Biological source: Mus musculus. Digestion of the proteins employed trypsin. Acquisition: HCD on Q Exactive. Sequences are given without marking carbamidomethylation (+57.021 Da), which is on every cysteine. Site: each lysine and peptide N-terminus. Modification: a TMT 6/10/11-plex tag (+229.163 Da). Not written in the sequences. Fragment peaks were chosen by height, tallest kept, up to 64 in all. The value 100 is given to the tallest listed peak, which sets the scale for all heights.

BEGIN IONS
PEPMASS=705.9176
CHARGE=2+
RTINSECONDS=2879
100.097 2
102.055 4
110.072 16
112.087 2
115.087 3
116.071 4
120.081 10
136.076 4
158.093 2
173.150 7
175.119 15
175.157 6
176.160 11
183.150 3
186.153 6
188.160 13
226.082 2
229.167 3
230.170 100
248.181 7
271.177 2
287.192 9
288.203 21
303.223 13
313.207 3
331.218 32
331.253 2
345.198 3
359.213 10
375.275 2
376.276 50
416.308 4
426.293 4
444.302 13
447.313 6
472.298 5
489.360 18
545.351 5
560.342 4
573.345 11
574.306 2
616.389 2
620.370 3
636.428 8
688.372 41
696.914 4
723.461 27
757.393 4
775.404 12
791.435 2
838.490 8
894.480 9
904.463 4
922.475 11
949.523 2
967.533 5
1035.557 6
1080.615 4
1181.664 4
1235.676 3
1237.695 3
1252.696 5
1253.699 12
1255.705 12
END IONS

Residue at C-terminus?
Residue: lysine (K).

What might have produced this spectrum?
TLEDSFLK - 99%

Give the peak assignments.
mz,ion
102.055,imm(E)
120.081,imm(F)
230.170,cleaved tag
303.223,a1
331.218,b1
376.276,y1
416.308,a2
426.293,b2-H2O
444.302,b2
489.360,y2
545.351,a3
573.345,b3
636.428,y3
688.372,b4
696.914,prec-H2O++
723.461,y4
757.393,b5-H2O
775.404,b5
838.490,y5
894.480,a6
904.463,b6-H2O
922.475,b6
949.523,y6-H2O
967.533,y6
1035.557,b7
1080.615,y7